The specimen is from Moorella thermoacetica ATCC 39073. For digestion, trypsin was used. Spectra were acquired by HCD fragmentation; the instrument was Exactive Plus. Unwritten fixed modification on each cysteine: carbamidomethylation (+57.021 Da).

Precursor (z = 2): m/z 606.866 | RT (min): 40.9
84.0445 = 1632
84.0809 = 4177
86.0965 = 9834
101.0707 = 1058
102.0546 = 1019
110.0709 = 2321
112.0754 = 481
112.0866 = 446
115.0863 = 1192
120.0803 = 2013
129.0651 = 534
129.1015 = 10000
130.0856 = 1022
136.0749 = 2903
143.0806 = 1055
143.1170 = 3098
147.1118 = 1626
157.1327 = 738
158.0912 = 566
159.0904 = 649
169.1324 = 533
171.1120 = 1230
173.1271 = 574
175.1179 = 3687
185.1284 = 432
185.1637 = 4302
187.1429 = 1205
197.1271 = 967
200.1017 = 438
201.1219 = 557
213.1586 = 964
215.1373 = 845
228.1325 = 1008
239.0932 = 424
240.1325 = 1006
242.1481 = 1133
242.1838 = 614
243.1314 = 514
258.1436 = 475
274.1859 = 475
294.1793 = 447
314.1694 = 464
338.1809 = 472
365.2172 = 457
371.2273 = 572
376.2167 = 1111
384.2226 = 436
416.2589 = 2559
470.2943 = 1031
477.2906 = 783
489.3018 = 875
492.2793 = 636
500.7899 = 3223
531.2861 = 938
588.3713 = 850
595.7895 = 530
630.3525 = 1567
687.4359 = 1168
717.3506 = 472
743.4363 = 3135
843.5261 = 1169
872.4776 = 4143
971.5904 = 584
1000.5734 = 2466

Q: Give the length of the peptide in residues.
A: A total of 11 residues.

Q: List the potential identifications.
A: VIKEIVDAGLR, probability 90%

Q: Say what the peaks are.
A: 84.0445: imm. E-18 | 84.0809: imm. K-17 | 86.0965: imm. L/I | 102.0546: imm. E | 112.0866: imm. R-17 | 158.0912: y1-17 | 175.1179: y1 | 185.1637: a2 | 213.1586: b2 | 242.1481: AGL internal | 371.2273: IKE internal | 416.2589: y4 | 470.2943: b4 | 492.2793: y9-17^2 | 500.7899: y9^2 | 531.2861: y5 | 630.3525: y6 | 743.4363: y7 | 872.4776: y8 | 1000.5734: y9

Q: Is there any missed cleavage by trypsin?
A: Number missed: 1, directly after K3.

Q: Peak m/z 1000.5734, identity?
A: The peak at m/z 1000.5734 is y9: the last 9 residues (KEIVDAGLR), charge 1+.

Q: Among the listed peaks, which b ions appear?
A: b2 and b4.

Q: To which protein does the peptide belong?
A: Pyruvate carboxyltransferase (Moth_1938, Q2RH53), residues 57 to 67; number of other genes with the same peptide: 2.